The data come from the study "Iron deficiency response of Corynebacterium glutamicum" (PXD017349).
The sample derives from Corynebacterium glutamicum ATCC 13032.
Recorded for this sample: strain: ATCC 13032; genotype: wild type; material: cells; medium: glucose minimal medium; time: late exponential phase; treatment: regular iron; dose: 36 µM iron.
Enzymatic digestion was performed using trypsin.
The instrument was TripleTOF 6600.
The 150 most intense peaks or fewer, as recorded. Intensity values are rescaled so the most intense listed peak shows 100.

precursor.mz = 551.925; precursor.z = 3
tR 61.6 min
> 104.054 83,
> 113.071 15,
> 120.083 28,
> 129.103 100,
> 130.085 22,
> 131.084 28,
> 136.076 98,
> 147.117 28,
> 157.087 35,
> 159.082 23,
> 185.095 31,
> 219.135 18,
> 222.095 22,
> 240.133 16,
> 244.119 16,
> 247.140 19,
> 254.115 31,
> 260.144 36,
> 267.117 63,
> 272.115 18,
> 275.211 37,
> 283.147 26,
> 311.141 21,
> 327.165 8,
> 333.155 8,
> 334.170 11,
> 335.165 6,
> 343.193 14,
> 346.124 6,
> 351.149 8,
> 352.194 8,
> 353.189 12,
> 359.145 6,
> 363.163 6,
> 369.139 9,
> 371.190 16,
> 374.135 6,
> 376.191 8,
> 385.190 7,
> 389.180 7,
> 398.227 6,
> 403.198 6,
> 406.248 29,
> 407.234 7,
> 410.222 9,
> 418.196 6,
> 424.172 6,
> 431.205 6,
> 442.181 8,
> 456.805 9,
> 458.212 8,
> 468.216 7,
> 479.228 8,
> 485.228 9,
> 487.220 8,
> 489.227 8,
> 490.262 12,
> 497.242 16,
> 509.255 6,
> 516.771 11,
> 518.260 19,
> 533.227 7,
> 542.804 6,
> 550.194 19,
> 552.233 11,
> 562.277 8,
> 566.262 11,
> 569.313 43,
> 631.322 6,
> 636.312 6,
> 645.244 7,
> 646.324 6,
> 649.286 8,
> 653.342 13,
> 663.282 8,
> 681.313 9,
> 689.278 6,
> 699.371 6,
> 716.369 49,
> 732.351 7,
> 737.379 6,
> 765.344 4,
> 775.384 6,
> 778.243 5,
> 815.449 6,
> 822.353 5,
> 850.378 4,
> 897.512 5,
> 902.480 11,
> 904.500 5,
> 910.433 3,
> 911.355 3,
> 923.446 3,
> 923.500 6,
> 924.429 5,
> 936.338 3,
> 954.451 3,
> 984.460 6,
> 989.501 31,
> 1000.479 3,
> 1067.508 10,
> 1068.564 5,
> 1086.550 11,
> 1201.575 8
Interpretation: GTMYDPSSVFYMKK (confidence 99%)
Mods: none | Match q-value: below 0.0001 | Protein match: Fructose-1,6-bisphosphatase class 2 (glpX, Q6M6E7) | Position in protein: 118-131 | Species: Corynebacterium glutamicum
Fragment annotation:
  129.103 y1-H2O
  136.076 imm. Y
  104.054 imm. M
  716.369 y5
  569.313 y4
  275.211 y2
  989.501 y8
  406.248 y3
  120.083 imm. F
  130.085 y1-NH3
  518.260 internal-PSSVF
  550.194 b5-H2O
  497.242 internal-SVFY
  371.190 internal-PSSV
  902.480 y7
  1086.550 y9
  1201.575 y10
  442.181 internal-FYM
  815.449 y6
  1068.564 y9-H2O